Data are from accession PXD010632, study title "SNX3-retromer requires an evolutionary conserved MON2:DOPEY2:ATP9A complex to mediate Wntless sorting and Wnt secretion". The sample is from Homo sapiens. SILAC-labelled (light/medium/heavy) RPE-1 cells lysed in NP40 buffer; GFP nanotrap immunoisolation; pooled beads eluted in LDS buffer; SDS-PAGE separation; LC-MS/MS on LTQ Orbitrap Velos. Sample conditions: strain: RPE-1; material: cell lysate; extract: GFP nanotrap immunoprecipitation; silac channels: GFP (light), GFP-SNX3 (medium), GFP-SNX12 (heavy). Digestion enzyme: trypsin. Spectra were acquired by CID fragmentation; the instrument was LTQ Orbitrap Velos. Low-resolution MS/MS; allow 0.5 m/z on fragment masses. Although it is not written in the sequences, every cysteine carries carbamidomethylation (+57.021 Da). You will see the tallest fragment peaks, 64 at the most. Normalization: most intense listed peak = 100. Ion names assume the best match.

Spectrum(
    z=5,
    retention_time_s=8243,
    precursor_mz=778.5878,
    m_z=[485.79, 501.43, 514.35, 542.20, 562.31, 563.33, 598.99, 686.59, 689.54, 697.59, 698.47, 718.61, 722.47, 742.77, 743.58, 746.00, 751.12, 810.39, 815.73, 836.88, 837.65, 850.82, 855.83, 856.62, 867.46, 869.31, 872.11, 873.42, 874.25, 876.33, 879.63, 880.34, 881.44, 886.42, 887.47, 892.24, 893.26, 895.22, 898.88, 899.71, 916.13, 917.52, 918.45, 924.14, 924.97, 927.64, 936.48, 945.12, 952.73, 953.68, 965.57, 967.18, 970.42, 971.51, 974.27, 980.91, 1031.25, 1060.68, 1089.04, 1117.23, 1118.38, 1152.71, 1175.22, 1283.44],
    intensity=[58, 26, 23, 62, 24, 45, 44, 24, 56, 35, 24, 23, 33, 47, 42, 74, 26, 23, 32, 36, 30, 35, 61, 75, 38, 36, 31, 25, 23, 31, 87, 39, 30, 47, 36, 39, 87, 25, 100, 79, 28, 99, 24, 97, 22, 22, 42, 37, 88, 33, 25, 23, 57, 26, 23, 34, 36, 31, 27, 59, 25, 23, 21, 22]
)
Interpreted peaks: no assignments
Rank 1: no confident match
Precursor neutral mass: 3887.903 Da